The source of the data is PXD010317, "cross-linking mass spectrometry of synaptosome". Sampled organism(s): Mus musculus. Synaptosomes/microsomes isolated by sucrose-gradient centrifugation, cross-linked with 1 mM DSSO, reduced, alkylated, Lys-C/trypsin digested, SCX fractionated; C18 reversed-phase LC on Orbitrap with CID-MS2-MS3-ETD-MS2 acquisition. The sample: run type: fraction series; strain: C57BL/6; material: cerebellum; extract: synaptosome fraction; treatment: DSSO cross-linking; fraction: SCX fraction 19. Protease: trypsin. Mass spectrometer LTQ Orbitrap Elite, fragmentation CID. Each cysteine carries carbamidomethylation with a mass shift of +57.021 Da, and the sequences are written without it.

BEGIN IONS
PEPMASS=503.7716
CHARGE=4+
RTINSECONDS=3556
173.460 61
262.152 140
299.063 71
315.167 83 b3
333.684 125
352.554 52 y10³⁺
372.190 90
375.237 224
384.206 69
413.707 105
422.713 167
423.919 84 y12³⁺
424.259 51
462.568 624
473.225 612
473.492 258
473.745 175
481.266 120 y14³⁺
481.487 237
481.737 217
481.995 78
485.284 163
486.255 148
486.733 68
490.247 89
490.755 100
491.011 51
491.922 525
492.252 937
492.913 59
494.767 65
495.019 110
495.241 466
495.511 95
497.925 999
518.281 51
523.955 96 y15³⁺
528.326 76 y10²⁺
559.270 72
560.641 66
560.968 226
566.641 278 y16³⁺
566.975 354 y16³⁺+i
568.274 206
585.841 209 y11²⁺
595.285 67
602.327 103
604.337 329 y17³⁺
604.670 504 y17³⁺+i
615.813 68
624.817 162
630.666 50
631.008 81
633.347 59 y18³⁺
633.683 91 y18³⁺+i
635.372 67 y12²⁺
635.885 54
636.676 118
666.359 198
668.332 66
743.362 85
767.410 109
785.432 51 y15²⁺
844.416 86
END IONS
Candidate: NSLQQGDVDGAQRLGRVAK
Match confidence: highly likely, 90%
Monoisotopic mass: 2011.0559 Da
Error: +0.7 ppm
Backbone bonds with an ion: 8 of 18
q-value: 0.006
Neutral mass: 2011.057 Da